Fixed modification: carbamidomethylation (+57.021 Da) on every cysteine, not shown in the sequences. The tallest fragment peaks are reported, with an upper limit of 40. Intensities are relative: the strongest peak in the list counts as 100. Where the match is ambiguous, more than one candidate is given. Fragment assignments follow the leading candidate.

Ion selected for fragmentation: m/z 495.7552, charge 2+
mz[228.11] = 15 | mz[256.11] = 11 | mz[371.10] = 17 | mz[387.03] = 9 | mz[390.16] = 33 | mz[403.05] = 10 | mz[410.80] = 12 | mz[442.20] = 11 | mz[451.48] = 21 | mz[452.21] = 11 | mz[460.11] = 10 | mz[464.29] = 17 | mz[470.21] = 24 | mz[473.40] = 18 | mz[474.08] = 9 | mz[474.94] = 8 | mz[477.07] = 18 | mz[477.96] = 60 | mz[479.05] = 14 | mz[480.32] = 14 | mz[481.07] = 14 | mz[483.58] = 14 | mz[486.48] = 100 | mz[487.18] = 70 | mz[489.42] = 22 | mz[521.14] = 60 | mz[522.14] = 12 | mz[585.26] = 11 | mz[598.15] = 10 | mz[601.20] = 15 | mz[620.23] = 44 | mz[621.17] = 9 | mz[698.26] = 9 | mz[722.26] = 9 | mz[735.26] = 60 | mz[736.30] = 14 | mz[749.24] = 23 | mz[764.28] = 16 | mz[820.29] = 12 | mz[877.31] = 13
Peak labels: y3 +SQR = 390.16, y4 +M = 521.14, y5 +V = 620.23, y6 +E = 749.24, y7 +A = 820.29, y7^2 = 410.80, y8 +G = 877.31, b4 = 371.10, b5 +V = 470.21, b6 +M = 601.20, b5-H2O = 452.21, a5 = 442.20, precursor-H2O^2 = 486.48, y4 iso1 = 522.14, y5 iso1 = 621.17
Possible sequences:
1. LGAEVMSQR (high, 99%)
Molecular formula: C40H71N13O14S; Calculated monoisotopic mass: 989.4964 Da; Precursor mass error: -0.6 ppm; Share of listed intensity explained: 45%; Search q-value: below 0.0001; From protein: Flagellar M-ring protein (fliF, P25798); Location: 519-527; Observed mass: 989.496 Da; Residues the ladder does not order: S7-R9

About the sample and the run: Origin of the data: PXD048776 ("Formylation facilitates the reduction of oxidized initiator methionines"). Organism of origin: Escherichia coli. Conditions of this sample: method: C18 nanoLC, Orbitrap Fusion Lumos, positive mode, DDA CID. Proteolysis: trypsin. Tandem mass spectra were obtained by CID. Fragment tolerance: 0.5 m/z.